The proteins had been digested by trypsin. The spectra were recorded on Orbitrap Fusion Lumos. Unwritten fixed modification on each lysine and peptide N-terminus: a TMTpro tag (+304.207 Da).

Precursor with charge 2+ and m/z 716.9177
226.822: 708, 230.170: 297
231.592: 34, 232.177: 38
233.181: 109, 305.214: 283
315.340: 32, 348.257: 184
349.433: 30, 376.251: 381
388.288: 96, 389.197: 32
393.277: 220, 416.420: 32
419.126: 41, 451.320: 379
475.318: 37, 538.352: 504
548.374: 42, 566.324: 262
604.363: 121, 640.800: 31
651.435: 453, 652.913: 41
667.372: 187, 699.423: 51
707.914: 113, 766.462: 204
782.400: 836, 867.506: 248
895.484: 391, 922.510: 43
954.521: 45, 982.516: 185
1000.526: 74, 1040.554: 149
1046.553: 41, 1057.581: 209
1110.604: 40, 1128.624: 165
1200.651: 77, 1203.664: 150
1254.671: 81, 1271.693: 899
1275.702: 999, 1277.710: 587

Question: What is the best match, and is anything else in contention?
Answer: AW(+3.99)TDISK
Confidence: fairly high
Close rivals: none

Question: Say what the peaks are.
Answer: y1+ 451.320, y2+ 538.352, y3+ 651.435, y4+ 766.462, y5+ 867.506, y6+ 1057.581, b1+ 376.251, b2+ 566.324, b3+ 667.372, b4+ 782.400, b5+ 895.484, b6+ 982.516, y6-NH3+ 1040.554, a1+ 348.257, a6+ 954.521, precursor-H2O++ 707.914, whole tag 305.214

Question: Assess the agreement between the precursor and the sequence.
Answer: The m/z calculates to 716.9182, so the error is -0.7 ppm.

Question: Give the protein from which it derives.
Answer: Small ribosomal subunit protein bS1 (rpsA, Q6MP05), residues 128 to 134.

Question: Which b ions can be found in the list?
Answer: b1, b2, b3, b4, b5 and b6.